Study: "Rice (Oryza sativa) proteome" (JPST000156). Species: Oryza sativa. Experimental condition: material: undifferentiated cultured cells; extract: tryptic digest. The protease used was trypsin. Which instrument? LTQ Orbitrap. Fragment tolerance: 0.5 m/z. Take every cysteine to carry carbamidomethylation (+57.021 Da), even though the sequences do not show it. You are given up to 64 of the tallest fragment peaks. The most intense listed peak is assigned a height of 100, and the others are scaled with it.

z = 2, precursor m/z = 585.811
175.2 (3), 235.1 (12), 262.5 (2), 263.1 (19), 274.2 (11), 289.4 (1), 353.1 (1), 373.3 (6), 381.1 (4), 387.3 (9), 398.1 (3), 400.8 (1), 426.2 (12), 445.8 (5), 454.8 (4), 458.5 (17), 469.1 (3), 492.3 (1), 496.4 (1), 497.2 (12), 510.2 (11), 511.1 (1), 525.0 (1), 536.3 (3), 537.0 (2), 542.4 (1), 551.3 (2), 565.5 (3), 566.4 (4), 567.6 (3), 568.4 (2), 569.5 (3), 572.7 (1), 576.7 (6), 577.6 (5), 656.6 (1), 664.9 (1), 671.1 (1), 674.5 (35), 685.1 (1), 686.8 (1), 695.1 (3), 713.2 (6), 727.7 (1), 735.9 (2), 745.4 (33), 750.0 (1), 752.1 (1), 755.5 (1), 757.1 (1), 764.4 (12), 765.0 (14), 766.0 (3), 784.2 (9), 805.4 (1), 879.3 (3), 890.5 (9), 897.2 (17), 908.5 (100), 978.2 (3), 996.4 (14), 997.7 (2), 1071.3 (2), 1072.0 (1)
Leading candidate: VYYASEALVR (99%)
Chemical formula: C54H83N13O16 | Theoretical neutral mass: 1169.6081 Da | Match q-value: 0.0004 | Order taken from the database: S5-E6
Annotation: 175.2 = y1, 235.1 = a2, 263.1 = b2, 274.2 = y2, 373.3 = y7^2, 387.3 = y3, 398.1 = a3, 426.2 = b3, 445.8 = y8-H2O^2, 454.8 = y8^2, 458.5 = y4, 469.1 = a4, 497.2 = b4, 536.3 = y9^2, 566.4 = b5-H2O, 569.5 = y5-H2O, 576.7 = p-H2O^2, 674.5 = y6, 695.1 = b6-H2O, 713.2 = b6, 745.4 = y7, 784.2 = b7, 879.3 = b8-H2O, 890.5 = y8-H2O, 897.2 = b8, 908.5 = y8, 996.4 = b9